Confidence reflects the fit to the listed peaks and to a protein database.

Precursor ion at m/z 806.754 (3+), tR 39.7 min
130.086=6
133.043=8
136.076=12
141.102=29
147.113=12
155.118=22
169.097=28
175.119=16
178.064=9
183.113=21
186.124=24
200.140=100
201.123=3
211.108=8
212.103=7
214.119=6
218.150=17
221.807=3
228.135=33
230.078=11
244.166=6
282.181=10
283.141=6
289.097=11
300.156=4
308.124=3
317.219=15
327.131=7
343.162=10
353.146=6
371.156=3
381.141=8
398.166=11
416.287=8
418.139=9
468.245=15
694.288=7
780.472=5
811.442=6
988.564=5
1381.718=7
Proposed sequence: NIDNPAIADIYTEHAHQVVVAK
How sure: fairly high, 90%
Share of listed intensity explained: 69%
Backbone bonds with an ion: 9 of 21
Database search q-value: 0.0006
Protein match: WD repeat-containing protein 1 (WDR1, F6Z8W0)
Location: 44-65
Labelled peaks: y1-NH3 (130.086), immonium Y (136.076), int(PA-CO) (141.102), y1 (147.113), int(PA) (169.097), a2 (200.140), y2-NH3 (201.123), b2-NH3 (211.108), int(NP) (212.103), y2 (218.150), b2 (228.135), int(DN) (230.078), int(PAI) (282.181), int(NPA) (283.141), int(IAD) (300.156), y3 (317.219), int(DNP) (327.131), b3 (343.162), int(DNPA) (398.166), y4 (416.287), int(PAIAD) (468.245), y7 (780.472), y9 (988.564), y12 (1381.718)

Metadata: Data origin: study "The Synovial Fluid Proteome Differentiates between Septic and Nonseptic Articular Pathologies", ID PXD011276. The specimen is from Equus caballus. Sample conditions: material: synovial fluid; health: healthy; collection: post mortem, abattoir; extract: ProteoMiner low-abundance protein enrichment, on-bead tryptic digest. Digestion was done with trypsin. Which instrument? Q Exactive.